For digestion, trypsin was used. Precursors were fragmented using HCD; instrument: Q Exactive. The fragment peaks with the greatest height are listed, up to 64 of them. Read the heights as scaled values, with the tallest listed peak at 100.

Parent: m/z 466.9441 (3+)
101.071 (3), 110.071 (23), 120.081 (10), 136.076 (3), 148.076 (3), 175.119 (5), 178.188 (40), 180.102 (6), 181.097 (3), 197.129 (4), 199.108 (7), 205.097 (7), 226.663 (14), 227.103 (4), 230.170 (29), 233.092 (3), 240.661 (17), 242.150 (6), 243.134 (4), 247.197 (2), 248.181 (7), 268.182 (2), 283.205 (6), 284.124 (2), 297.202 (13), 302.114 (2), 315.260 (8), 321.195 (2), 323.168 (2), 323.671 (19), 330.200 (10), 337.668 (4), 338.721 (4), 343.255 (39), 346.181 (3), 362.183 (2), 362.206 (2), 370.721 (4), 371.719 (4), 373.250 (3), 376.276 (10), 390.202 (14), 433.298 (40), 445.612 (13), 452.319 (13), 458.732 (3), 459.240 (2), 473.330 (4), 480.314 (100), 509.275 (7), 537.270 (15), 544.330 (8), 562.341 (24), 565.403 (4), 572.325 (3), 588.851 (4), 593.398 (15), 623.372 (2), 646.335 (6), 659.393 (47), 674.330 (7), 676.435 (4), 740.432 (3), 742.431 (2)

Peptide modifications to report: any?
Yes. Modification(s): a TMT 6/10/11-plex tag on the N-terminus, oxidation on M4 and a TMT 6/10/11-plex tag on K8.

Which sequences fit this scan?
* (tmt)-LHLM(ox)PEGK(tmt) 99%

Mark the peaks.
376.28	y1
433.30	y2
562.34	y3
659.39	y4
330.20	y4++
343.26	b1
480.31	b2
240.66	b2++
593.40	b3
297.20	b3++
740.43	b4
370.72	b4++
544.33	y3-H2O
321.20	y4-H2O++
742.43	y5-CH4SO
676.44	b4-CH4SO
315.26	a1
452.32	a2
565.40	a3
445.61	precursor-CH4SO+++
199.11	int(PE-CO)
227.10	int(PE)
284.12	int(PEG)
110.07	H immonium
230.17	whole tag

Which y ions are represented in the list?
y1, y2, y3 and y4.

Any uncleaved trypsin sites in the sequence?
Zero missed sites.

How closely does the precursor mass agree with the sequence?
The error is -0.1 ppm relative to the theoretical m/z of 466.9442.

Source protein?
Serine hydrolase BPHL (BPHL, Q86WA6), residues 264 to 271.